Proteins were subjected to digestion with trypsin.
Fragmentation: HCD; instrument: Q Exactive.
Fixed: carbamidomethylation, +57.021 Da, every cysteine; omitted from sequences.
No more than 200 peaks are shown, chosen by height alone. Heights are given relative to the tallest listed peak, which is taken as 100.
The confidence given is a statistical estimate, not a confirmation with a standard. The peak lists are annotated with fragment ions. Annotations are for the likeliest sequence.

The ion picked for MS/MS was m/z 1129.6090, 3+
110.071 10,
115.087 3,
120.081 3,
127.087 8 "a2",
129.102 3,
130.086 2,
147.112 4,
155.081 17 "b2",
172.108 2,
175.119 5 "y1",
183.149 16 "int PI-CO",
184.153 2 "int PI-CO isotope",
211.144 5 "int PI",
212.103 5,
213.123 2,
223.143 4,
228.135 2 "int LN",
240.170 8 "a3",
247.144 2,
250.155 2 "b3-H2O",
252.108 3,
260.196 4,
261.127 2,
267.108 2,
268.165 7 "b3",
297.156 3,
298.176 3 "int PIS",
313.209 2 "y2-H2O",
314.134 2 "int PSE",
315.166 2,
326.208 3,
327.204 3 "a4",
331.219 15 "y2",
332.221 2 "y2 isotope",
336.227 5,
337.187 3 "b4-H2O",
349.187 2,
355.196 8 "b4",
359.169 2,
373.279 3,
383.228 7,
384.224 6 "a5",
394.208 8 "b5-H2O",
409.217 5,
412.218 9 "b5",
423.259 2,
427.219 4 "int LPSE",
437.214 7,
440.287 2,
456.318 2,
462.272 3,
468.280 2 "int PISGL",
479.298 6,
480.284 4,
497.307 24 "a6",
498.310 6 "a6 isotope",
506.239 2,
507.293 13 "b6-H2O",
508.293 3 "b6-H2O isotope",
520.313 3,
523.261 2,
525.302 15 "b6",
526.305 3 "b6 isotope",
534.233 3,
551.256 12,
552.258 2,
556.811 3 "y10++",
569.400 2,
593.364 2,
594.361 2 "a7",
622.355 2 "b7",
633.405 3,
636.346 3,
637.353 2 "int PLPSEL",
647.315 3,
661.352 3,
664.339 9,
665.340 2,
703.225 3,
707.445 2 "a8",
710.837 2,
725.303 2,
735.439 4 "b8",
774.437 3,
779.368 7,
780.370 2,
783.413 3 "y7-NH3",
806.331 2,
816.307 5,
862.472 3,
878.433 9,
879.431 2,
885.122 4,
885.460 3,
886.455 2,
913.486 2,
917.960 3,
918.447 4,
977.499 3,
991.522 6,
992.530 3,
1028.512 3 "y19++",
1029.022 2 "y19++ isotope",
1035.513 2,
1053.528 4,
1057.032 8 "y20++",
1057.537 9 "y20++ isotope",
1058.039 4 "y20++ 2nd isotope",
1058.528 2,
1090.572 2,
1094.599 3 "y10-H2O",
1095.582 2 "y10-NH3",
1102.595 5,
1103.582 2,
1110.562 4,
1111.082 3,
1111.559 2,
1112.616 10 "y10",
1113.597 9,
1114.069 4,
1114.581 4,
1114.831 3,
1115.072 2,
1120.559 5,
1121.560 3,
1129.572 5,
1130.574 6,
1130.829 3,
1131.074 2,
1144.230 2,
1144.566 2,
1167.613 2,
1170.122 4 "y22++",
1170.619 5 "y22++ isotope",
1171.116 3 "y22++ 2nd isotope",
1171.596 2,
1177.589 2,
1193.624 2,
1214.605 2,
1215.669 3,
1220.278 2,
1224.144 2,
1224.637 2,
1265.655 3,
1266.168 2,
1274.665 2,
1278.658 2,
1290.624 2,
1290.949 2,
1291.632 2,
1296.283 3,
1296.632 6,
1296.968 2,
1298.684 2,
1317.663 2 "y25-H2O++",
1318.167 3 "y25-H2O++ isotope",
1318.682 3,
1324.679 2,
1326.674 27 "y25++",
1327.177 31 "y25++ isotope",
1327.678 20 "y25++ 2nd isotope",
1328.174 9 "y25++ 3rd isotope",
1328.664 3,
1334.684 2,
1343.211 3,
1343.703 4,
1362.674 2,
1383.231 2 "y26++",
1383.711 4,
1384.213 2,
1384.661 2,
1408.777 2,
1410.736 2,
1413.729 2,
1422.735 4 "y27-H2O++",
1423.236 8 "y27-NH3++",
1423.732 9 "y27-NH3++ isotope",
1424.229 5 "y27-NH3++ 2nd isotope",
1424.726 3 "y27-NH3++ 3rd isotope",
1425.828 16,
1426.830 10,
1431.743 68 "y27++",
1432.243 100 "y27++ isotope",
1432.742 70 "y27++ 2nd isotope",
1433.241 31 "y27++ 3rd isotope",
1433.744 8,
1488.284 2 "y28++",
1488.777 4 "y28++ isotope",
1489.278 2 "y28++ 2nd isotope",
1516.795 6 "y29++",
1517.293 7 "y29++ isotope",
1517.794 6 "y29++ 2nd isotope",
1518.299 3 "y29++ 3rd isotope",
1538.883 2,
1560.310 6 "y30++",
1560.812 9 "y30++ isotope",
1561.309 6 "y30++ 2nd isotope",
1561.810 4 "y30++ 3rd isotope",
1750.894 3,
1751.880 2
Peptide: GPISGLPLPSELIGSTNEVALNDALQPLSGDRR
P(correct): 0.90
Modifications: none
Formula: C146H244N42O50
Calculated mass: 3385.7841 Da
Precursor mass error: +6.2 ppm
Explained intensity: 63%
Order not fixed by the main ion series: G1-P2, P9-E11, S15-D23, A24-D31